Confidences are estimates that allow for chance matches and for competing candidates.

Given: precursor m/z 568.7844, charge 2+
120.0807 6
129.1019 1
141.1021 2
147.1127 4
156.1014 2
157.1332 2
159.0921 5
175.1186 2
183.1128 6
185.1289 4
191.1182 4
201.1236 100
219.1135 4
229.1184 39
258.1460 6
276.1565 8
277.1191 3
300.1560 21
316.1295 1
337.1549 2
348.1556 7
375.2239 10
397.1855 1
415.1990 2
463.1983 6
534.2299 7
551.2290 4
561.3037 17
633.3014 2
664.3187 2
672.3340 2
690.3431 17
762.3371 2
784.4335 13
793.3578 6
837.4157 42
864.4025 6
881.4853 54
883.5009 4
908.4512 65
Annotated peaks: 147.11 [y1] | 276.16 [y2] | 375.22 [y3] | 561.30 [y4] | 690.34 [y5] | 837.42 [y6] | 908.45 [y7] | 229.12 [b2] | 300.16 [b3] | 129.10 [y1-H2O] | 258.15 [y2-H2O] | 672.33 [y5-H2O] | 201.12 [a2] | 157.13 [internal LA-CO] | 185.13 [internal LA] | 191.12 [internal AF-CO] | 219.11 [internal AF] | 277.12 [internal FE] | 316.13 [internal EW] | 348.16 [internal AFE] | 397.19 [internal EWV-H2O] | 415.20 [internal EWV] | 463.20 [internal FEW] | 120.08 [immonium F] | 159.09 [immonium W]
ID: DLAFEWVEK (near certain, 99%)
Modified residues: none; Formula: C54H77N11O16; Matched intensity: 77%; Bonds covered: 7 of 8; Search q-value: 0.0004; Measured neutral mass: 1135.554 Da

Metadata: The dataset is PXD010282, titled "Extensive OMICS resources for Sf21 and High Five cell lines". Species in the dataset: Spodoptera frugiperda and Trichoplusia ni. Sample conditions: strain: High Five; material: cells; extract: tryptic peptides, high pH reversed-phase prefractionated; method: MaxQuant Andromeda peak list, HCD FTMS. Cleavage enzyme: trypsin. The software merged each recognised isotope cluster into one peak at charge 1.